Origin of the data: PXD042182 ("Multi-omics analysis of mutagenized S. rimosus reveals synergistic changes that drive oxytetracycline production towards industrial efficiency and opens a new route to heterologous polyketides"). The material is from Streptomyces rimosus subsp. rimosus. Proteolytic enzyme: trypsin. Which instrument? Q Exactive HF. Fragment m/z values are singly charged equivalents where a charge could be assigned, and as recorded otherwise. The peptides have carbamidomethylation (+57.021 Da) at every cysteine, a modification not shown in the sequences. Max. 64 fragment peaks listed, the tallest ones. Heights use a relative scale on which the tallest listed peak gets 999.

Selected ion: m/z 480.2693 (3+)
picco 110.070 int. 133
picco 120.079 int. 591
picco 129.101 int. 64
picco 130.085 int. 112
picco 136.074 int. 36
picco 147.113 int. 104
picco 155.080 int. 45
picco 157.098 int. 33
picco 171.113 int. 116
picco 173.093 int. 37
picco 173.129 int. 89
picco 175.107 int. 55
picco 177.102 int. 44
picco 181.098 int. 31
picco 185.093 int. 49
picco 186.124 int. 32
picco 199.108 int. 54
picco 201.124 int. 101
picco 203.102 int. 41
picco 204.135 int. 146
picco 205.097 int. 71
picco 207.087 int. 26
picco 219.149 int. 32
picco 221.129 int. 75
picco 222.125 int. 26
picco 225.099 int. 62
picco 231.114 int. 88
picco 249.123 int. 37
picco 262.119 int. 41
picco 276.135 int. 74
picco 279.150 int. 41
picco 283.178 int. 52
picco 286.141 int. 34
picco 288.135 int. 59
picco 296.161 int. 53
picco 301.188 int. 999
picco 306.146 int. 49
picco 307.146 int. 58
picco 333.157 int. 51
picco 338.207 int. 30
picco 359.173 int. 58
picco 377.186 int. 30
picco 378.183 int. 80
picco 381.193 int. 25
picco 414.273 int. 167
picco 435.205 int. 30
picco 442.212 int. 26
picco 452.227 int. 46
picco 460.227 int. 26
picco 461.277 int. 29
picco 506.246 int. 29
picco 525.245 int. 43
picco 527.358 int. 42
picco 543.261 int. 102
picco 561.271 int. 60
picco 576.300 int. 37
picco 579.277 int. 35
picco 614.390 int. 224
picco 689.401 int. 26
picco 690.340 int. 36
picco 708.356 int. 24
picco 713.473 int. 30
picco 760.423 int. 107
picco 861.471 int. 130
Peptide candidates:
#1 TTTFGAFVSLLPGK (firm)
Mods: none; Molecular formula: C68H107N15O19; Theoretical neutral mass: 1437.7868 Da; Intensity explained: 65%; Cleavages seen: 8 of 13; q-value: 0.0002; Source protein: Polyribonucleotide nucleotidyltransferase (pnp, A0ABY3YWZ8); Organism: Streptomyces rimosus; Measured neutral mass: 1437.786 Da; Residues whose order the peaks leave open: T3-A6, F7-V8
Peak assignments:
  120.079 imm. F
  130.085 y_1-NH3+
  147.113 y_1+
  173.129 int(SL-CO)
  175.107 a_2+
  177.102 int(FG-CO)
  185.093 b_2-H2O+
  186.124 y_2-H2O+
  201.124 int(SL)
  203.102 b_2+
  204.135 y_2+
  205.097 int(FG)
  221.129 int(TF-CO)
  231.114 int(TF-H2O)
  249.123 int(TF)
  276.135 int(FGA)
  283.178 y_3-H2O+
  286.141 b_3-H2O+
  288.135 int(TFG-H2O)
  301.188 y_3+
  306.146 int(TFG)
  377.186 int(TFGA)
  414.273 y_4+
  527.358 y_5+
  561.271 b_6-H2O+
  579.277 b_6+
  614.390 y_6+